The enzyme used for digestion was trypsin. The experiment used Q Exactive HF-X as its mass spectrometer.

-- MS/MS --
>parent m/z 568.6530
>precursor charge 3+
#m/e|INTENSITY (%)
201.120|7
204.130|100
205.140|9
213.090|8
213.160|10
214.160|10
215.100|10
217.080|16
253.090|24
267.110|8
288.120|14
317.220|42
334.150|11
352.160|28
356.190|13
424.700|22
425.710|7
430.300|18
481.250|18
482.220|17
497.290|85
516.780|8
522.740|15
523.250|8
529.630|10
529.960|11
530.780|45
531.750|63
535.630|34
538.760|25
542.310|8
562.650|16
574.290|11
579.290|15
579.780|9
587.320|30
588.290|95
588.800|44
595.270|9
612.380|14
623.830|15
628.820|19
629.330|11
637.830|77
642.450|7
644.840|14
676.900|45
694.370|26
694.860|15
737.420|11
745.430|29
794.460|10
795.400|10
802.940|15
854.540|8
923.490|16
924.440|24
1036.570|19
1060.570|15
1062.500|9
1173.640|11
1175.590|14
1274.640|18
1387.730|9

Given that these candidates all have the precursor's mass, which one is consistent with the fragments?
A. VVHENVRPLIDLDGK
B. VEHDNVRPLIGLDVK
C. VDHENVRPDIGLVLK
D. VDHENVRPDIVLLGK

D, sequence VDHENVRPDIVLLGK. How many b and y ions match? 2 for A, 8 for B, 13 for C and 19 for D.

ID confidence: confident
Annotated peaks: y3 at 317.220, y4 at 430.300, y6 at 642.450, y8 at 854.540, y11(2+) at 612.380, y12(2+) at 676.900, y13(2+) at 745.430, y13(3+) at 497.290, y14(2+) at 802.940, y14(3+) at 535.630, b2 at 215.100, b3 at 352.160, b7(2+) at 425.710, b9 at 1062.500, b9(2+) at 531.750, b10 at 1175.590, b10(2+) at 588.290, b11 at 1274.640, b11(2+) at 637.830, b12 at 1387.730, b12(2+) at 694.370, b3-H2O at 334.150, b9-H2O(2+) at 522.740, b10-H2O(2+) at 579.290, b10-NH3(2+) at 579.780, b11-H2O(2+) at 628.820, precursor-H2O(3+) at 562.650, internal IV at 213.160, internal HE at 267.110